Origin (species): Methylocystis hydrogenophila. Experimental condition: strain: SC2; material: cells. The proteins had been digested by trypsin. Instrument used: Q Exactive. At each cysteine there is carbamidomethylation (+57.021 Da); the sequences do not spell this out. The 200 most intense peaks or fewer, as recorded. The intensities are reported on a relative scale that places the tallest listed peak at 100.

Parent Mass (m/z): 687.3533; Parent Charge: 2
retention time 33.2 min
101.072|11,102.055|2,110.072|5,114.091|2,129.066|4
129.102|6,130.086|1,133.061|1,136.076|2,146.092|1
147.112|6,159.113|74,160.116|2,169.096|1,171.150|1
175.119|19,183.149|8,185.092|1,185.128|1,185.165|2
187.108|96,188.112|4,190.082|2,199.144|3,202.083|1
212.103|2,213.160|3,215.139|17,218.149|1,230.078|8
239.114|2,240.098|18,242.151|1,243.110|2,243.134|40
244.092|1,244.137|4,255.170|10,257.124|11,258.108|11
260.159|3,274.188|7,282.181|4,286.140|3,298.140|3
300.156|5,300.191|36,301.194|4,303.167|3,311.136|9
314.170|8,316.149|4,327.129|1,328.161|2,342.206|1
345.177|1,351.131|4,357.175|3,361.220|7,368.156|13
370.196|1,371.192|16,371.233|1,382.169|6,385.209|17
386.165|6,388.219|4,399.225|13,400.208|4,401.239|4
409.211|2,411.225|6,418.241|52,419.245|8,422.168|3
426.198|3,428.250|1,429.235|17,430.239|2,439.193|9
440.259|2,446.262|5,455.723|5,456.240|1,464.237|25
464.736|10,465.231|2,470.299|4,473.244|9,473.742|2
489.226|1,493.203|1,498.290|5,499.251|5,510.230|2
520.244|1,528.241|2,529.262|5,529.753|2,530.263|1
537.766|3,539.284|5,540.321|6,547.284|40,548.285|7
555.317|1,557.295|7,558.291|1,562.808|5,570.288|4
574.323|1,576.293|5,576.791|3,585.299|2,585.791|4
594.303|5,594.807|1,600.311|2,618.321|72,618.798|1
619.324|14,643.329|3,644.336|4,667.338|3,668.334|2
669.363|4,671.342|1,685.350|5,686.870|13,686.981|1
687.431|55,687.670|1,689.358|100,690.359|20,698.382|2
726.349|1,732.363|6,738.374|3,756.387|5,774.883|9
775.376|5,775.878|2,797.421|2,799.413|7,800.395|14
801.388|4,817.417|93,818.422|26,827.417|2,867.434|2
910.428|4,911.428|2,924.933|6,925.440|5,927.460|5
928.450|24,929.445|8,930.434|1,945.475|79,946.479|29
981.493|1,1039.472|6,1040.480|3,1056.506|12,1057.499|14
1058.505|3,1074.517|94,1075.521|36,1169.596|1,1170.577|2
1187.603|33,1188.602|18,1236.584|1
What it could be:
  SVIEQQAAEGSVR (confident)
Molecular formula: C56H96N18O22 | Theoretical neutral mass: 1372.6947 Da | Bond coverage: 11 of 12 | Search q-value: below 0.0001 | Precursor neutral mass: 1372.692 Da
Identified fragments: 101.072 [imm Q], 102.055 [imm E], 159.113 [a2], 160.116 [a2 M+1], 169.096 [b2-18], 175.119 [y1], 185.165 [internal VI-28], 187.108 [b2], 188.112 [b2 M+1], 213.160 [internal VI], 215.139 [internal IE-28], 240.098 [internal EQ-18], 243.134 [internal IE], 244.137 [internal IE M+1], 257.124 [internal QQ], 258.108 [internal EQ], 274.188 [y2], 282.181 [b3-18], 300.191 [b3], 301.194 [b3 M+1], 328.161 [internal QQA], 342.206 [internal VIE], 361.220 [y3], 368.156 [internal EQQ-18], 371.192 [internal IEQ], 386.165 [internal EQQ], 400.208 [y8-18^2+], 401.239 [a4], 409.211 [y8^2+], 411.225 [b4-18], 418.241 [y4], 419.245 [y4 M+1], 429.235 [b4], 430.239 [b4 M+1], 464.237 [y9-18^2+], 464.736 [y9-18^2+ M+1], 473.244 [y9^2+], 473.742 [y9^2+ M+1], 499.251 [internal IEQQ], 537.766 [y10^2+], 539.284 [b5-18], 547.284 [y5], 548.285 [y5 M+1], 557.295 [b5], 585.299 [y11-18^2+], 585.791 [y11-17^2+], 594.303 [y11^2+], 594.807 [y11^2+ M+1], 600.311 [y6-18], 618.321 [y6], 619.324 [y6 M+1], 667.338 [b6-18], 671.342 [y7-18], 685.350 [b6], 689.358 [y7], 690.359 [y7 M+1], 738.374 [b7-18], 756.387 [b7], 799.413 [y8-18], 800.395 [y8-17], 817.417 [y8], 818.422 [y8 M+1], 927.460 [y9-18], 928.450 [y9-17], 945.475 [y9], 946.479 [y9 M+1], 1056.506 [y10-18], 1057.499 [y10-17], 1058.505 [y10-17 M+1], 1074.517 [y10], 1075.521 [y10 M+1], 1169.596 [y11-18], 1170.577 [y11-17], 1187.603 [y11], 1188.602 [y11 M+1]